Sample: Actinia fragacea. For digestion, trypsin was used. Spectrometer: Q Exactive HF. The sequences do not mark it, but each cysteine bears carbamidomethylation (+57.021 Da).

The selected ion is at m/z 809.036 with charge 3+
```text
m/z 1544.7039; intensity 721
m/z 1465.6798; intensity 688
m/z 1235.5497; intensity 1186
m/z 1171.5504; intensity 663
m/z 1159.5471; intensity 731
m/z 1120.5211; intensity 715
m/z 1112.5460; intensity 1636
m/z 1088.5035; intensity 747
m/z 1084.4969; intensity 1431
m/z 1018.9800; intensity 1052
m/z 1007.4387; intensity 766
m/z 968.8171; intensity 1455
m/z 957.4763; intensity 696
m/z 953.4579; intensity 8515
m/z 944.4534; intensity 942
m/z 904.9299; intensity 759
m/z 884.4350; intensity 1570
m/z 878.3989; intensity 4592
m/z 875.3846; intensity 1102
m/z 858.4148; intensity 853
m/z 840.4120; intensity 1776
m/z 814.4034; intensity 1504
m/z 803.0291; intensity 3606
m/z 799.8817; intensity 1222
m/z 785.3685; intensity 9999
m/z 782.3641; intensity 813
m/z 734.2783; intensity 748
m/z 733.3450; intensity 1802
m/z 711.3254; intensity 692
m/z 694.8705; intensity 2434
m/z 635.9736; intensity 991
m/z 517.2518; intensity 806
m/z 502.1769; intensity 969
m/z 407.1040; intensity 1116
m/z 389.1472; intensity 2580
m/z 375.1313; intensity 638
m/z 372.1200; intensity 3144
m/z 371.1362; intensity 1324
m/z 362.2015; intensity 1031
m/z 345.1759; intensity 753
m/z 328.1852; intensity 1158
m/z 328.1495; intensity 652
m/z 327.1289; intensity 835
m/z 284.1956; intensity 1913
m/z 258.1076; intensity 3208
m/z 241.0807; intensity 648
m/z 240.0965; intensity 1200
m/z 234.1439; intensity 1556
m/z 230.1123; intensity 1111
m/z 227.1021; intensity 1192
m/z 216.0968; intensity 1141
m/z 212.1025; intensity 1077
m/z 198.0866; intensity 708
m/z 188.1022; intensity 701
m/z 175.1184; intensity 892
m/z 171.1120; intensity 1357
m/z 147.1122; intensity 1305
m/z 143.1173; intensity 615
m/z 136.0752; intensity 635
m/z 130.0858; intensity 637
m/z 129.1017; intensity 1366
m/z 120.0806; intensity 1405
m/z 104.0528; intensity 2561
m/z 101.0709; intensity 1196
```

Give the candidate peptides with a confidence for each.
QEMMPETLPDRSEVASFDQSK
How sure: 0.99
Alternatives: none found

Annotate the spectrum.
101.0709: a1, 104.0528: imm(M), 120.0806: imm(F), 129.1017: y1-18, 130.0858: y1-17, 147.1122: y1, 188.1022: QS-28 internal, 198.0866: QS-18 internal, 216.0968: QS internal, 227.1021: PE internal, 230.1123: a2, 234.1439: y2, 240.0965: b2-18, 241.0807: b2-17, 258.1076: b2, 328.1495: PET internal, 345.1759: y3-17, 362.2015: y3, 371.1362: b3-18, 372.1200: b3-17, 389.1472: b3, 502.1769: b4-18, 711.3254: y6, 733.3450: y13^2+, 782.3641: y7, 803.0291: p-18^3+, 840.4120: y15^2+, 904.9299: y16^2+, 944.4534: y17-18^2+, 953.4579: y17^2+, 1018.9800: y18^2+, 1084.4969: y19^2+, 1465.6798: y13
Probable co-eluting peptide: AVLVDLEPGTM[+15.9949]DSVR, 2+, precursor 809.41. Ions: 171.1120: b2, 175.1184: y1, 284.1956: b3, 878.3989: y8, 1007.4387: y9, 1120.5211: y10, 1235.5497: y11